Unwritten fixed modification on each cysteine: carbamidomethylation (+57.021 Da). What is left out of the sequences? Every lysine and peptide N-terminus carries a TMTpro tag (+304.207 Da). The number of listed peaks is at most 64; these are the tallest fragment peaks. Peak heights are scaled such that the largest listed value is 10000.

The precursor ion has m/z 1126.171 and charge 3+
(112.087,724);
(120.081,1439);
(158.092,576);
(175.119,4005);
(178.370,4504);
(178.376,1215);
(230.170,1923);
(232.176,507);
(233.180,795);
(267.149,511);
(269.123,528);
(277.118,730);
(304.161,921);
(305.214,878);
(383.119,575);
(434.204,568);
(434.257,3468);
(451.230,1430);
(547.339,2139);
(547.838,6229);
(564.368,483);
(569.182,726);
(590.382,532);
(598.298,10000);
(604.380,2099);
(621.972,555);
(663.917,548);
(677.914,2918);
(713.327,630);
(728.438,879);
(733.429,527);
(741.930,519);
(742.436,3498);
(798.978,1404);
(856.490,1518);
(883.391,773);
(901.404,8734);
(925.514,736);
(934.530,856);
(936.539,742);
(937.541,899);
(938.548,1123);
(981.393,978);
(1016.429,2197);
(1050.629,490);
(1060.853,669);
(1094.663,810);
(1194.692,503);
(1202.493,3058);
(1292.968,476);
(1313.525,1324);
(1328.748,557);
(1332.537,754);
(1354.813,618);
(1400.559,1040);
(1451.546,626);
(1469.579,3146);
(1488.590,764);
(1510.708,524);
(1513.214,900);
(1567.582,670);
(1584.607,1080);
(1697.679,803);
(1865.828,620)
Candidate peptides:
1) ELKDLFELDS(ph)S(ph)EGEDSTDFFER (0.99)
Formula: C129[13C]14H218N28[15N]4O57P2
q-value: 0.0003
Protein: Nucleolar complex protein 2 homolog (Noc2l, Q9WV70)
Taxon: Mus musculus
Measured neutral mass: 3375.491 Da
Labelled peaks:
112.087: Imm-R-NH3
120.081: Imm-F
158.092: y1-NH3
175.119: y1
277.118: int FE
304.161: y2
305.214: intact tag
434.204: y3-NH3
434.257: b1
451.230: y3
547.339: b2
547.838: b4++
598.298: y4
604.380: b5++
677.914: b6++
713.327: y5
733.429: b7-H2O++
742.436: b7++
798.978: b8++
856.490: b9++
883.391: y7-H2O
901.404: y7
1016.429: y8
1094.663: b4
1202.493: y10
1313.525: y11-H2O
1354.813: b6
1400.559: y12-H3PO4

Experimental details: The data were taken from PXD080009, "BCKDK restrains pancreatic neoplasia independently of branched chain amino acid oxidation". Sample organism: Mus musculus. The sample: material: pancreas tissue; extract: phosphopeptide enrichment (Fe-NTA). The protein sample was treated with trypsin for digestion. Data were collected with HCD fragmentation on Orbitrap Fusion Lumos.